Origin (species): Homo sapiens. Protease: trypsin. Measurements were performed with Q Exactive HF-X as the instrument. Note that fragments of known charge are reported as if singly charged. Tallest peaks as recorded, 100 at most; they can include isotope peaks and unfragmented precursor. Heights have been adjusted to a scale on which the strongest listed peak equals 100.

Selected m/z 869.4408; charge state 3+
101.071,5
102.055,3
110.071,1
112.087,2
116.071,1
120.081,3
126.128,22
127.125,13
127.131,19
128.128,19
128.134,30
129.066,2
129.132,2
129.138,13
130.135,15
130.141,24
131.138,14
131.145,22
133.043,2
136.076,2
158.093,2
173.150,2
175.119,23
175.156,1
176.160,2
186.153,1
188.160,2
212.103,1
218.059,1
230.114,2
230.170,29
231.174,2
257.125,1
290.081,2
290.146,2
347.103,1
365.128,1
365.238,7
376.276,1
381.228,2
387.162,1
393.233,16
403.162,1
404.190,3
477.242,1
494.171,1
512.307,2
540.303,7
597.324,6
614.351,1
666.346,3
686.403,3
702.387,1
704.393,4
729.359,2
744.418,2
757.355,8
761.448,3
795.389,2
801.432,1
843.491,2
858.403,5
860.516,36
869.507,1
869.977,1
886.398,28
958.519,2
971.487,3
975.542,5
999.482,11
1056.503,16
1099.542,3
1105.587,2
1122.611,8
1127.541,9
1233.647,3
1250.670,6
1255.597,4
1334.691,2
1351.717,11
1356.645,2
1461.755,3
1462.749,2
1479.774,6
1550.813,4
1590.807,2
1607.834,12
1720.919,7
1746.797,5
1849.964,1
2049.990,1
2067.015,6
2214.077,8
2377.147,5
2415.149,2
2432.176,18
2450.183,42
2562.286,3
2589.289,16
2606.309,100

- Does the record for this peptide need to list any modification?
  Yes, this peptide carries a TMT 6/10/11-plex tag on the N-terminus, carbamidomethylation on C4 and a TMT 6/10/11-plex tag on K15.

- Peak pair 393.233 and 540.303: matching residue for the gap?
  A difference of 147.070 is observed; it matches phenylalanine (F), residue mass 147.068.

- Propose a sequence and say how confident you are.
  [+229.1629]-YFGC[+57.0215]ELGAQTQFDVK[+229.1629]NDR, near certain, 99%

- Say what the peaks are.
  175.119 [y1], 290.146 [y2], 404.190 [y3], 761.448 [y4], 381.228 [y4^2], 860.516 [y5], 975.542 [y6], 1122.611 [y7], 1250.670 [y8], 1351.717 [y9], 1479.774 [y10], 1550.813 [y11], 1607.834 [y12], 1720.919 [y13], 1849.964 [y14], 2067.015 [y16], 2214.077 [y17], 393.233 [b1], 540.303 [b2], 597.324 [b3], 757.355 [b4], 886.398 [b5], 999.482 [b6], 1056.503 [b7], 1127.541 [b8], 1255.597 [b9], 1356.645 [b10], 1746.797 [b13], 158.093 [y1-NH3], 387.162 [y3-NH3], 744.418 [y4-NH3], 843.491 [y5-NH3], 958.519 [y6-NH3], 1105.587 [y7-NH3], 1233.647 [y8-NH3], 1334.691 [y9-NH3], 1461.755 [y10-H2O], 1590.807 [y12-NH3], 2049.990 [y16-NH3], 365.238 [a1], 512.307 [a2], 729.359 [a4], 858.403 [a5], 971.487 [a6], 1099.542 [a8], 2606.309 [precursor], 129.066 [internal-GA], 212.103 [internal-QT-H2O], 218.059 [internal-GC[+57.0215]], 230.114 [internal-QT], 257.125 [internal-GAQ], 290.081 [internal-C[+57.0215]E], 347.103 [internal-GC[+57.0215]E], 365.128 [internal-FGC[+57.0215]], 403.162 [internal-C[+57.0215]EL], 494.171 [internal-FGC[+57.0215]E], 686.403 [internal-DVK[+229.1629]N], 101.071 [immonium Q], 102.055 [immonium E], 112.087 [immonium R-NH3], 120.081 [immonium F], 133.043 [immonium C(cam)], 136.076 [immonium Y], 230.170 [intact tag], 126.128 [tag reporter], 127.125 [tag reporter], 127.131 [tag reporter], 128.128 [tag reporter], 128.134 [tag reporter], 129.132 [tag reporter], 129.138 [tag reporter], 130.135 [tag reporter], 130.141 [tag reporter], 131.138 [tag reporter], 131.145 [tag reporter], 231.174 [intact tag iso1], 1462.749 [y10-H2O iso1]